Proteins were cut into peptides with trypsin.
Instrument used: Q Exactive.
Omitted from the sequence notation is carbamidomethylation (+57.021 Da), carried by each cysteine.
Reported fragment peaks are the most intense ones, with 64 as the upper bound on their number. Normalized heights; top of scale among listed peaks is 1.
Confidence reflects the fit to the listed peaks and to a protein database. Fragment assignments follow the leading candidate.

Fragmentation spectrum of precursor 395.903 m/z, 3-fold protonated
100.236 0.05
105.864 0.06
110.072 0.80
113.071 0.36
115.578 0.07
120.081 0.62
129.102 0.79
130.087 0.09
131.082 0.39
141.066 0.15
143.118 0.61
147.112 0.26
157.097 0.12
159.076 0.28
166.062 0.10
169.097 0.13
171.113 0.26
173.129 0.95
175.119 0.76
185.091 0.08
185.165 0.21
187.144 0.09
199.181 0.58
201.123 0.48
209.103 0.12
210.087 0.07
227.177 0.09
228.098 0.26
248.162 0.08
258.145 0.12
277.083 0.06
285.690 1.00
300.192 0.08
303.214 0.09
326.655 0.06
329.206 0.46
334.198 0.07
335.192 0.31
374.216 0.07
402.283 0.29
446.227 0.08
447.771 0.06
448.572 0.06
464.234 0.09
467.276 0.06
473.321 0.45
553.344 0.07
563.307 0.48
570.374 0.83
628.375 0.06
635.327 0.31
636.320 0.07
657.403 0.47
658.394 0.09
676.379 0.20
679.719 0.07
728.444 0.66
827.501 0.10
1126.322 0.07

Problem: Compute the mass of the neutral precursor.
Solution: That works out to 1184.687 Da: (m/z − 1.00728) × 3.

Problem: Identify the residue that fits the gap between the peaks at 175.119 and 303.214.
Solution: Here the gap is 128.095, a match for lysine (K) with its residue mass of 128.095.

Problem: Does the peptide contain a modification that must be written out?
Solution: No, there is none to report.

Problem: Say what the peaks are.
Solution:
| m/z | ion |
|---|---|
| 175.119 | y1 +R |
| 303.214 | y2 +K |
| 402.283 | y3 +V |
| 473.321 | y4 +A |
| 570.374 | y5 +P |
| 285.690 | y5^2 |
| 657.403 | y6 +S |
| 329.206 | y6^2 |
| 728.444 | y7 +A |
| 827.501 | y8 +V |
| 159.076 | b2 +GT |
| 553.344 | y5-17 |
| 141.066 | b2-18 |
| 228.098 | b3-18 |
| 131.082 | a2 |
| 258.145 | int. VAS |
| 300.192 | int. SLV |

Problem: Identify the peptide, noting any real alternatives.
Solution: GTSLVASPAVKR (0.99)

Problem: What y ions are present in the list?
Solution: y1, y2, y3, y4, y5, y6, y7 and y8.

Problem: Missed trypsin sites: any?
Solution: Total missed: 1 (after K11).